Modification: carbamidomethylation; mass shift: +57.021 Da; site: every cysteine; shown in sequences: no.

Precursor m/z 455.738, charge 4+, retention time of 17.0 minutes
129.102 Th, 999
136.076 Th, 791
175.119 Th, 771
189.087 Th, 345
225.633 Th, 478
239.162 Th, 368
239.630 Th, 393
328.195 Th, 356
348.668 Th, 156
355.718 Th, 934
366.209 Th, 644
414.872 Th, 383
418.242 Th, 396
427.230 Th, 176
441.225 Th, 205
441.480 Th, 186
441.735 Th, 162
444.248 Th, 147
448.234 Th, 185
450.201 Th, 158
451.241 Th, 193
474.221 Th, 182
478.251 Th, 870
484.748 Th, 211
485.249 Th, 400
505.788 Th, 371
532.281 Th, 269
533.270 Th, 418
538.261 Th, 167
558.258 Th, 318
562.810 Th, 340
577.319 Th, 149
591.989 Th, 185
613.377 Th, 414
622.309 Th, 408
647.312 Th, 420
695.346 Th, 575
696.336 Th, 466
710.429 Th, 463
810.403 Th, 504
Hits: {"SRPHVKPAHYDK[GG]DR": "65%", "SRPHVK[GG]PAHYDKDR": "30%"}
The doubt is over which residue is modified.
Source protein: tRNA-dihydrouridine(47) synthase [NAD(P)(+)]-like (Dus3l, Q91XI1)
Residues: 98-111
Observed mass: 1818.923 Da
Identified fragments for the leading candidate:
ion	m/z
b4	478.251
immonium Y	136.076
y1	175.119
y4	647.312
y9^2	622.309
b4^2	239.630
b9^2	505.788
y8^2	558.258
y3	532.281
precursor-H2O^4	451.241
y10^3	448.234
y6^2	474.221
b5	577.319

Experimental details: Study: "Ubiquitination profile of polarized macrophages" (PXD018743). The analysed material came from Mus musculus. The study profiles protein ubiquitination in mouse macrophages polarized by different stimuli. Macrophages treated with PBS (control), LPS (pro-inflammatory) or IL-4 (alternative stimulation) were subjected to ubiquitin-remnant (K-ε-GG) peptide enrichment and label-free LC-MS/MS, one run per condition. Protease used: trypsin. Instrument and fragmentation method: Q Exactive, HCD.